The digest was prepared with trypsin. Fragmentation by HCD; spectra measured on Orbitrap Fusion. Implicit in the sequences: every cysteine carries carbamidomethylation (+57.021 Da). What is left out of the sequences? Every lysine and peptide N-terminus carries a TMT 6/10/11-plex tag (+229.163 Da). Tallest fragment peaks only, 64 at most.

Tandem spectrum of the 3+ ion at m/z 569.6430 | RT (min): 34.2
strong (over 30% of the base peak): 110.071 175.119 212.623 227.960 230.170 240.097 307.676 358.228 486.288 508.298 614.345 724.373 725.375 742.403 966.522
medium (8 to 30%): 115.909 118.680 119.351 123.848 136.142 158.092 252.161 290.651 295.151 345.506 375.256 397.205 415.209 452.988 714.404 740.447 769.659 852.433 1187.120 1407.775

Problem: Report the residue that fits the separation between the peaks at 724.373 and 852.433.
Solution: Between the peaks lies a gap of 128.060, matching glutamine (Q), for which the residue mass is 128.059.

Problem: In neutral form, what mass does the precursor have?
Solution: (m/z − 1.00728) × 3 = 1705.907 Da.

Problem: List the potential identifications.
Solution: {"QQQQLQSEPVHR": "almost certain, 99%"}

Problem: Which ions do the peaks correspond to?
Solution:
- imm. H, 110.071
- y(1)-NH3, 158.092
- y(1), 175.119
- intact tag, 230.170
- y(2)-NH3, 295.151
- b(1), 358.228
- b(2), 486.288
- y(4), 508.298
- b(3), 614.345
- a(4), 714.404
- y(6), 724.373
- b(4)-NH3, 725.375
- b(4), 742.403
- y(7), 852.433
- b(6)-NH3, 966.522

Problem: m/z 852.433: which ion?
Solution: m/z 852.433 is y(7): the last 7 residues (QSEPVHR), charge 1+.

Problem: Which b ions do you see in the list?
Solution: b1, b2, b3 and b4.